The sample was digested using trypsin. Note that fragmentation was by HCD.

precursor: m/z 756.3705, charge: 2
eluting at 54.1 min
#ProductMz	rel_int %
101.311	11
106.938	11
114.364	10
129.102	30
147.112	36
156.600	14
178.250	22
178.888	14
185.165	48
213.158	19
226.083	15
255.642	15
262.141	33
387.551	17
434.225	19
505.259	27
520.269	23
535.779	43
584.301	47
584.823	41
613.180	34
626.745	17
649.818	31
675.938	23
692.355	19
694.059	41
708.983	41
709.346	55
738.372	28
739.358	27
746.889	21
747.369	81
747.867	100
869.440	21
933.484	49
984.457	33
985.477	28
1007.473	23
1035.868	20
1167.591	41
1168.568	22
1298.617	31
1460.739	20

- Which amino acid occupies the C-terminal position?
  Lysine, written K.

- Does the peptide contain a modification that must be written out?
  Nope.

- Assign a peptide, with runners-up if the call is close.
  ETNPHSELVATADK
Conf.: 99%
Could also be: none

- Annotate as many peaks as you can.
  y1 at 147.11 | y2 at 262.14 | y4 at 434.23 | y5 at 505.26 | y9 at 933.48 | y10 2+ at 535.78 | y11 at 1167.59 | y11 2+ at 584.30 | b9 at 1007.47 | y1-H2O at 129.10 | p-H2O 2+ at 747.37 | p-H2O 2+ M+1 at 747.87

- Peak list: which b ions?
  b9.

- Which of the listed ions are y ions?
  y1, y2, y4, y5, y9, y10 and y11.

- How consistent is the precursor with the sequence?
  m/z (calc) = 756.3705; error = +0.1 ppm.

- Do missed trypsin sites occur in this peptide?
  The peptide contains none.